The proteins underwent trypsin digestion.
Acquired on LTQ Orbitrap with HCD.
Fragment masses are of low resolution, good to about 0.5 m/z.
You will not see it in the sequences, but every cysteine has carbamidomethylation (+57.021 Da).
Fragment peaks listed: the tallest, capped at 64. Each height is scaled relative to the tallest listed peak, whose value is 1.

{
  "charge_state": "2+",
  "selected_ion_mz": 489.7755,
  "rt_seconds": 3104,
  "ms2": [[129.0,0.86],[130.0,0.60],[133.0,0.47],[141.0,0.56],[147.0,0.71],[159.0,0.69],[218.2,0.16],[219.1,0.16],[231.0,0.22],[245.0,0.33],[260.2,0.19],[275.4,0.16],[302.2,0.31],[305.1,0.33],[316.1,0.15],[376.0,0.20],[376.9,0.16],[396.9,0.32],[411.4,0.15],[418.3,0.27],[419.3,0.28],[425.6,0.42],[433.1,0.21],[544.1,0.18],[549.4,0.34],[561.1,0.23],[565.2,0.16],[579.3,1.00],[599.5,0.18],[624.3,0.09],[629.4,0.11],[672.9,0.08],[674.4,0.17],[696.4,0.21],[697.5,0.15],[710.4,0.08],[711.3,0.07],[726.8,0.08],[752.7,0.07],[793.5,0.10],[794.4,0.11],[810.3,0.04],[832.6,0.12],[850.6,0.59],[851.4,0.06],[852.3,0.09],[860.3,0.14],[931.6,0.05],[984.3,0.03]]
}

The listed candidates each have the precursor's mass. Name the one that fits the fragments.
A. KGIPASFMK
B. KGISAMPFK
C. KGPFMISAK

Candidate C, KGPFMISAK. b and y ions matched: 6 for A, 6 for B and 14 for C.

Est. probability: 99%
Ion assignments: 129.0 is y1-H2O, 147.0 is y1, 850.6 is y8, 425.6 is y8^2+, 549.4 is y5, 305.1 is y3, 418.3 is y4, 561.1 is b5, 696.4 is y6, 544.1 is b5-NH3, 674.4 is b6, 275.4 is y5^2+, 218.2 is y2, 832.6 is b8, 793.5 is y7, 851.4 is y8 isotope